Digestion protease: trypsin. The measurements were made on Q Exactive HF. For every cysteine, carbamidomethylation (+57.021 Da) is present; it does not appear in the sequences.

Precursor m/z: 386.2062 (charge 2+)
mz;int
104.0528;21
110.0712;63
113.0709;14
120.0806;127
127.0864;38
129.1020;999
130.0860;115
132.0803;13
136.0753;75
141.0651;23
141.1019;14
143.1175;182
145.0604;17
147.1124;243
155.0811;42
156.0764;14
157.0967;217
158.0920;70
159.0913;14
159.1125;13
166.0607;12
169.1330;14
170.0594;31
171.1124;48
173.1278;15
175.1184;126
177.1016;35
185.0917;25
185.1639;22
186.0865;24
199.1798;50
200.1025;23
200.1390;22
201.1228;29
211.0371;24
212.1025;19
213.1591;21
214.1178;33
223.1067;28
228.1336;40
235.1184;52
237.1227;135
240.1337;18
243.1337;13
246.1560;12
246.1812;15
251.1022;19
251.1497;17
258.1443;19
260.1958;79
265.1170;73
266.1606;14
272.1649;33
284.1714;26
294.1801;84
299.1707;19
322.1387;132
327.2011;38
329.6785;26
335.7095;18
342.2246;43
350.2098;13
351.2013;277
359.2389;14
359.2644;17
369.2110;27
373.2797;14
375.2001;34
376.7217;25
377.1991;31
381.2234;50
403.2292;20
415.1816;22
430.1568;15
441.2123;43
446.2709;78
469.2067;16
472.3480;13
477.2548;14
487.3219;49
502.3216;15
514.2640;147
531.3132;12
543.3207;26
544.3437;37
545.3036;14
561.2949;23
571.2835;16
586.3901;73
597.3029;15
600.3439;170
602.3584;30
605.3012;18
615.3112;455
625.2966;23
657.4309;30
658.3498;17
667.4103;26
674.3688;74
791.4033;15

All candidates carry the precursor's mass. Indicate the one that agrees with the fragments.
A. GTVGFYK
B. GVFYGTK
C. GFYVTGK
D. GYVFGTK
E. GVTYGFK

E = GVTYGFK. Series b and y, matched ions: 4 for A, 4 for B, 2 for C, 2 for D and 8 for E.

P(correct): 99%
Assignments:
147.11	y1
294.18	y2
351.20	y3
514.26	y4
615.31	y5
157.10	b2
258.14	b3
625.30	b6
130.09	y1-NH3
597.30	y5-H2O
240.13	b3-H2O
129.10	a2
377.20	precursor-H2O(2+)
173.13	internal VT-CO
201.12	internal VT
237.12	internal TY-CO
265.12	internal TY
322.14	internal TYG
469.21	internal TYGF
120.08	immonium F
136.08	immonium Y